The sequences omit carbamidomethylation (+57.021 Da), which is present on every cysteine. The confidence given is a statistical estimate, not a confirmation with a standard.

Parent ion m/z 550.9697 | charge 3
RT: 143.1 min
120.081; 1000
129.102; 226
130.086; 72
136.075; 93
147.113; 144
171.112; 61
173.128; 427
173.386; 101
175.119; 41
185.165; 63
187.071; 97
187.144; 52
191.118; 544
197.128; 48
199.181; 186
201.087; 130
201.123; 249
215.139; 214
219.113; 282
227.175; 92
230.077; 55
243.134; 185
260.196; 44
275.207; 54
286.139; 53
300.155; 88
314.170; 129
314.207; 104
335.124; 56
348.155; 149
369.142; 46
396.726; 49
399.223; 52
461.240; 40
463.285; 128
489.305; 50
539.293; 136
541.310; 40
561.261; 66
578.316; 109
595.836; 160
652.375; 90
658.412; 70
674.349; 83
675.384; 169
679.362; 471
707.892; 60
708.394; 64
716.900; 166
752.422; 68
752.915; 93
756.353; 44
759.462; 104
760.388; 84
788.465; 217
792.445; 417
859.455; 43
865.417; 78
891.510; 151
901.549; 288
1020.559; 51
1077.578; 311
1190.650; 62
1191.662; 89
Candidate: no reliable match
Precursor neutral mass: 1649.887 Da

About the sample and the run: Recorded for this sample: organism: human gut microbiota; material: fecal microbes (stool). The peptides come from proteins digested with trypsin. Fragment spectra were generated by HCD and measured on Orbitrap Fusion.